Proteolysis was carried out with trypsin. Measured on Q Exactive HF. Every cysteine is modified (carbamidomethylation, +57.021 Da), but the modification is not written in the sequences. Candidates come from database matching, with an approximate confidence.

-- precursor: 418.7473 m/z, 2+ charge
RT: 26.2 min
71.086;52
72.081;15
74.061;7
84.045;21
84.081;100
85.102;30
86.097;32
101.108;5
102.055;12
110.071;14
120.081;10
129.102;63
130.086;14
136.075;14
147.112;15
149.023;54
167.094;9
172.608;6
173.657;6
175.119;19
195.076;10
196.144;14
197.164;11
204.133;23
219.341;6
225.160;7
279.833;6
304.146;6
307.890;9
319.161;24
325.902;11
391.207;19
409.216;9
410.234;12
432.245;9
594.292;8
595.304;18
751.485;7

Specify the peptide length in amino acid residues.
A total of 7 residues.

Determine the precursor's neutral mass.
Neutral mass: 835.480 Da; formula: (m/z − 1.00728) × 2.

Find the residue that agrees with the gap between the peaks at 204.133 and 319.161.
Gap 115.028: aspartate (D), residue mass 115.027.

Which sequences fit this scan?
KLYIDGK
Probability correct: 99%

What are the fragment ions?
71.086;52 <none>
72.081;15 <none>
74.061;7 <none>
84.045;21 <none>
84.081;100 <imm(K-NH3)>
85.102;30 <none>
86.097;32 <imm(L/I)>
101.108;5 <a1>
102.055;12 <none>
110.071;14 <none>
120.081;10 <none>
129.102;63 <y1-H2O>
130.086;14 <y1-NH3>
136.075;14 <imm(Y)>
147.112;15 <y1>
149.023;54 <none>
167.094;9 <none>
172.608;6 <none>
173.657;6 <none>
175.119;19 <none>
195.076;10 <none>
196.144;14 <none>
197.164;11 <none>
204.133;23 <y2>
219.341;6 <none>
225.160;7 <b2-NH3>
279.833;6 <none>
304.146;6 <none>
307.890;9 <none>
319.161;24 <y3>
325.902;11 <none>
391.207;19 <none>
409.216;9 <none>
410.234;12 <precursor-NH3(2+)>
432.245;9 <y4>
594.292;8 <none>
595.304;18 <y5>
751.485;7 <none>

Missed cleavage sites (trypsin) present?
1, on the C-terminal side of K1.

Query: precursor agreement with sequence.
The calculated m/z equals 418.7475; accordingly, the error equals -0.4 ppm.